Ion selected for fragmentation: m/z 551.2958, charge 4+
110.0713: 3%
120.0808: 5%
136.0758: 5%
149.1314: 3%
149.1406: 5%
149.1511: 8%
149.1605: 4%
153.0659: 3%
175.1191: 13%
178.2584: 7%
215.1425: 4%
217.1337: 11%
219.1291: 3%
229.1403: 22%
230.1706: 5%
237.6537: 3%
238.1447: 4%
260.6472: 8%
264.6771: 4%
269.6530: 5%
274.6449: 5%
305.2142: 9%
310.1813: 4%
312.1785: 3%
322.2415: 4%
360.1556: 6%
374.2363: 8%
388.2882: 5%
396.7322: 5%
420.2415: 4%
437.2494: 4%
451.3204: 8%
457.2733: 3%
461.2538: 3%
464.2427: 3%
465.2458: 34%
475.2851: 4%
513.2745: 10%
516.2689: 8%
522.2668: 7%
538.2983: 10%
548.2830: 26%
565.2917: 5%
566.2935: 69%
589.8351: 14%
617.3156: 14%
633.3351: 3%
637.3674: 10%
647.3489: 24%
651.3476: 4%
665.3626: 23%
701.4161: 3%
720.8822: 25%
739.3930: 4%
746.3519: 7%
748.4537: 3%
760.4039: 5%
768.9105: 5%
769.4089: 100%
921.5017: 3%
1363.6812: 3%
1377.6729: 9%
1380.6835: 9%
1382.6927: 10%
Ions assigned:
175.1191	y1
312.1785	y2
516.2689	y4
617.3156	y5
746.3519	y6
589.8351	y7++
647.3489	y8++
720.8822	y9++
769.4089	y10++
513.2745	y10+++
465.2458	b1
566.2935	b2
665.3626	b3
760.4039	y10-H2O++
548.2830	b2-H2O
437.2494	a1
538.2983	a2
637.3674	a3
360.1556	int(PFD)
921.5017	int(PFDK[+304.2071]E)
110.0713	Imm-H
120.0808	Imm-F
305.2142	cleaved tag
Putative peptide: [+304.2071]-C[+57.0215]TVPFDK[+304.2071]ETGFHR
Confidence in the match: very high, 99%
Alternative assignments: none close
Chemical formula: C86[13C]14H154N22[15N]4O27S | Theoretical neutral mass: 2201.1549 Da | Error: -0.3 ppm | Explained intensity: 65% | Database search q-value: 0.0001 | From protein: SRA stem-loop-interacting RNA-binding protein, mitochondrial (Slirp, Q9D8T7) | Position in protein: 48-60 | Order taken from the database: G10-F11

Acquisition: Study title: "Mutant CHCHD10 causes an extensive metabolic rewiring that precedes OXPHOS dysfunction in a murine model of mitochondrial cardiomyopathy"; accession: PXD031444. The material is from Mus musculus. The sample: material: heart. Protease used: trypsin. Acquisition: HCD on Orbitrap Fusion Lumos.